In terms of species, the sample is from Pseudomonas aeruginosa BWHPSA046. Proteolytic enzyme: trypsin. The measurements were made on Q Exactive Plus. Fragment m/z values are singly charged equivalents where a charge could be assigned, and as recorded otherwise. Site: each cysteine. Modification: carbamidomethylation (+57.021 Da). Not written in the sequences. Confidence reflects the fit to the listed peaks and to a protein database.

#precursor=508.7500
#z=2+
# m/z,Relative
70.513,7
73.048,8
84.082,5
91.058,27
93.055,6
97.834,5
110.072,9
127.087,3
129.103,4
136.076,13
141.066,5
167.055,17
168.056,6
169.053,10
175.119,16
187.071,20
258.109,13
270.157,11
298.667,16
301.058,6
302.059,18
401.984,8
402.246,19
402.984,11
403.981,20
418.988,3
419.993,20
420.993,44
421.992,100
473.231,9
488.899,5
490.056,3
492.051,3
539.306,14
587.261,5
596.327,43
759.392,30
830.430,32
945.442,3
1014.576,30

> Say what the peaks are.
mz,ion
175.119,y1+ +R
402.246,y4+ +GAV
539.306,y5+ +H
270.157,y5++
596.327,y6+ +G
298.667,y6++
759.392,y7+ +Y
830.430,y8+ +A
473.231,y9++ +D
187.071,b2+ +AD
258.109,b3+ +A
110.072,Imm-H
136.076,Imm-Y

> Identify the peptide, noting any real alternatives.
#1 ADAYGHGAVR, 99%

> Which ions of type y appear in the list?
y1, y4, y5, y6, y7, y8 and y9.

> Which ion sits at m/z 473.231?
The peak at m/z 473.231 is y9++: the last 9 residues (DAYGHGAVR), charge 2+.